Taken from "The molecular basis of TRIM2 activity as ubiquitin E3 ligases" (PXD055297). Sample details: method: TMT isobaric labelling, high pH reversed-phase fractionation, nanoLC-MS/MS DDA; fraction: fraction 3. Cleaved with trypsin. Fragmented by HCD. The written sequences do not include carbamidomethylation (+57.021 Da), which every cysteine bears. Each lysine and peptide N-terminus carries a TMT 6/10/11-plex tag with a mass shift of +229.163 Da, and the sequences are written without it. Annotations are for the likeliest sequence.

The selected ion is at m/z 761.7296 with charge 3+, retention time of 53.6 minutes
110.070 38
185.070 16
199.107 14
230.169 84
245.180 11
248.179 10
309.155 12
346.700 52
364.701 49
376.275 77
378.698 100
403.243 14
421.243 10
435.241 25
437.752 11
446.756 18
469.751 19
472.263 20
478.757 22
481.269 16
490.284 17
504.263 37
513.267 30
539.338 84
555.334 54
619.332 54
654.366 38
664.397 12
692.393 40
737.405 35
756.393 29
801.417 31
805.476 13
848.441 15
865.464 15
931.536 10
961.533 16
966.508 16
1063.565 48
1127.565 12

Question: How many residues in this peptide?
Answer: Residues: 15.

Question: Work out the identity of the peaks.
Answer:
mz,ion
110.07,immonium H
199.11,internal PT
230.17,intact tag
376.28,y1
378.70,b4^2+
435.24,b5^2+
469.75,b6-18^2+
478.76,b6^2+
490.28,b2
513.27,b7-18^2+
539.34,y2
555.33,b3-64
619.33,b3
654.37,y3
692.39,b4-64
737.41,y4-64
756.39,b4
805.48,b5-64
865.46,y5-64
966.51,y6-64
1063.57,y7-64
1127.57,y7

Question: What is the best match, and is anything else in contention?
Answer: M[Oxidation]LEHLSSLPTQM[Oxidation]DYK [99%]